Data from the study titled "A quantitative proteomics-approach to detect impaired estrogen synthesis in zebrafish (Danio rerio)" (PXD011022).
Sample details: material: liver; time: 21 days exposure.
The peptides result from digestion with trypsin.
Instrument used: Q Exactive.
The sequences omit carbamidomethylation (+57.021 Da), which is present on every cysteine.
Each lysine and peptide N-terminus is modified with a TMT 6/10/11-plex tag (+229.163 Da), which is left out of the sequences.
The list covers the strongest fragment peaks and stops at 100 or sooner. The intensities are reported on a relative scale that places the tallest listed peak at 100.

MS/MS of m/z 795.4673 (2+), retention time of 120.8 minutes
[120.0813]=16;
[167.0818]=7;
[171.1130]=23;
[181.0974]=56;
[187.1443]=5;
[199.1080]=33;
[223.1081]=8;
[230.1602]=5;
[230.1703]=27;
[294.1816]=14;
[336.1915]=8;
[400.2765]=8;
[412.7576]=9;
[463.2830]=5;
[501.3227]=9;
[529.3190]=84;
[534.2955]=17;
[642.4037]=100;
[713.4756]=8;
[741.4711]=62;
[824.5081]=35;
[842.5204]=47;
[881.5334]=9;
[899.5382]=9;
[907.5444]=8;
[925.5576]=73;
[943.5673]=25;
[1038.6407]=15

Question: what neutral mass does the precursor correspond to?
From (m/z − 1.00728) × 2 we get 1588.920 Da.

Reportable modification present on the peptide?
No reportable modification.

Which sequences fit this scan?
LGEIVTTIPTIGF 99%

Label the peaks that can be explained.
642.4037: b(4), 529.3190: b(3), 925.5576: b(7)-H2O, 741.4711: b(5), 181.0974: internal PT-H2O, 842.5204: b(6), 824.5081: b(6)-H2O, 199.1080: internal PT, 230.1703: cleaved tag, 943.5673: b(7), 171.1130: internal IG, 534.2955: y(5), 120.0813: imm. F, 1038.6407: b(8)-H2O, 501.3227: a(3), 400.2765: b(2), 223.1081: y(2), 713.4756: a(5), 336.1915: y(3)

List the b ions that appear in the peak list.
b2, b3, b4, b5, b6 and b7.

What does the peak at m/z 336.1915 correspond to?
Assignment for m/z 336.1915: y(3), i.e. the last 3 residues (IGF), charge 1+.